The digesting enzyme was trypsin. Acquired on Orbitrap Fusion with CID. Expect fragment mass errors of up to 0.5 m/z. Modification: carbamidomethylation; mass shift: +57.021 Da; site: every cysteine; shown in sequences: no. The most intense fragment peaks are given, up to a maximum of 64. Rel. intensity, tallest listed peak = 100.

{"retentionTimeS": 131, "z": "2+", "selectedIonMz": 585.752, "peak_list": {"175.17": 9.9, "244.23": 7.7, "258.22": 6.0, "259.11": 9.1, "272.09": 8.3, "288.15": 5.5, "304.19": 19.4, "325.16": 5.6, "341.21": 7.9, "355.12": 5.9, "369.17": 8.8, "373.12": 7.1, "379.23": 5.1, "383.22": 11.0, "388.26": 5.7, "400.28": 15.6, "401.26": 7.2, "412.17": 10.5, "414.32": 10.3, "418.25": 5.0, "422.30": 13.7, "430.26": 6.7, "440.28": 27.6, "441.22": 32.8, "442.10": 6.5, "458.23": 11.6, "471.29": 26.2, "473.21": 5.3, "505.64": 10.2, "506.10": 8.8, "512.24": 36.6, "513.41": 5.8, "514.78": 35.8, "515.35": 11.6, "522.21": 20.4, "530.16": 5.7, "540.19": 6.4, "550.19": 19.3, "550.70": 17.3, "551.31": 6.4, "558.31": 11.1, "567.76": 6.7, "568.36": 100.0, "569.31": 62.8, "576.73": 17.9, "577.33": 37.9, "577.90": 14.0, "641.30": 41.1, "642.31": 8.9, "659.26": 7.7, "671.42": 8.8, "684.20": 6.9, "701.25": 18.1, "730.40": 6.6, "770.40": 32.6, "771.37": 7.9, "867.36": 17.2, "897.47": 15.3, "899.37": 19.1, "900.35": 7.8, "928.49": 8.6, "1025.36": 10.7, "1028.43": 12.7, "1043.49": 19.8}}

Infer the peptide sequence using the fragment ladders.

With m/z 585.752 and charge 2+, the precursor has a neutral mass of 1169.489 Da.

y series | from C-terminus | start H2O + H+ (19.018):
y1 175.17: +156.15 = R
y2 304.19: +129.02 = E
y3 441.22: +137.03 = H
y4 512.24: +71.02 = A
y5 641.30: +129.06 = E
y6 770.40: +129.10 = E
y7 899.37: +128.97 = E
y8 1028.43: +129.06 = E
End of the y ladder to MH+: 142.07 = a mass that would fit A + A

b ions in order from the N-terminus, measured from a proton (1.007):
b 272.09: +271.08 = a gap that may be D + R (this step gives no order)
b 530.16: +258.07 = a mass that would fit E + E
b 659.26: +129.10 = E
b 730.40: +71.14 = A
b 867.36: +136.96 = H
From the last b ion to the whole peptide (MH+, less water): 285.13 = a gap that may be E + R, or V + W (this step gives no order)

Together the steps give [142.07]EEEEAHER, with each open stretch written as its mass.

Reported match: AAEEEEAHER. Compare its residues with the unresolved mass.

142.07: AA, 142.074 by calculation
Total: 1169.495 Da calculated, 1169.489 Da from the precursor.

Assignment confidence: 99%
Fragment matches: y1 175.17, a3 244.23, b3 272.09, y2 304.19, a4 373.12, b4-H2O 383.22, y3 441.22, y3 isotope 442.10, y4 512.24, y4 isotope 513.41, y8++ 514.78, b5 530.16, y9++ 550.19, prec-H2O++ 576.73, y5 641.30, y5 isotope 642.31, b6 659.26, b7 730.40, y6 770.40, y6 isotope 771.37, b8 867.36, y7 899.37, y7 isotope 900.35, y8 1028.43